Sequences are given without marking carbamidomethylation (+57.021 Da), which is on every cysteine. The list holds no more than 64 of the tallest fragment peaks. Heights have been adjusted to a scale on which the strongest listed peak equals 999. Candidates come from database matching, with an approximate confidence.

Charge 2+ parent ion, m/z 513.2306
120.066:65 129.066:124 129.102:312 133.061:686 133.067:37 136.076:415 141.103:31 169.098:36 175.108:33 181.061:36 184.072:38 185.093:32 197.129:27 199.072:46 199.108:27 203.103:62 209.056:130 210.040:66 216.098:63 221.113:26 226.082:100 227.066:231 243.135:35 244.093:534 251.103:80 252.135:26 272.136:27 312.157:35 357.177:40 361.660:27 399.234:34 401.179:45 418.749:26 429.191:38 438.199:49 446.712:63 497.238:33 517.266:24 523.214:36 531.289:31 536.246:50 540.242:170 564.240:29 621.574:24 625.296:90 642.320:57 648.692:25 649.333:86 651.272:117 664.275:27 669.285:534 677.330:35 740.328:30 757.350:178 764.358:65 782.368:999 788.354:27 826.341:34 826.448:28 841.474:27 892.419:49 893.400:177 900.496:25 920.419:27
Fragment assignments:
y4: 540.242
y5 +E: 669.285
y6 +L: 782.368
b2 +DQ: 244.093
b3 +L: 357.177
b5 +ER: 642.320
b6 +D: 757.350
b7 +Y: 920.419
y2-H2O: 251.103
y4-NH3: 523.214
y5-H2O: 651.272
y6-H2O: 764.358
y7-H2O: 892.419
y7-NH3: 893.400
y7-H2O(2+): 446.712
b2-H2O: 226.082
b2-NH3: 227.066
b5-NH3: 625.296
b6-NH3: 740.328
a2: 216.098
LE internal: 243.135
RD internal: 272.136
LER internal: 399.234
ERD internal: 401.179
ERDY internal: 564.240
imm. Y: 136.076
Suggested sequence: DQLERDYS
Confidence: 0.99
Modified residues: none
Molecular formula: C42H64N12O18
Monoisotopic mass: 1024.4462 Da
Error: +0.5 ppm
Explained intensity: 63%
Backbone bonds with an ion: 6 of 7
Order not fixed by the main ion series: D1-Q2

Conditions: Digestion: Asp-N. The peptide ions were fragmented by HCD; the mass spectrometer was Orbitrap Exploris 480.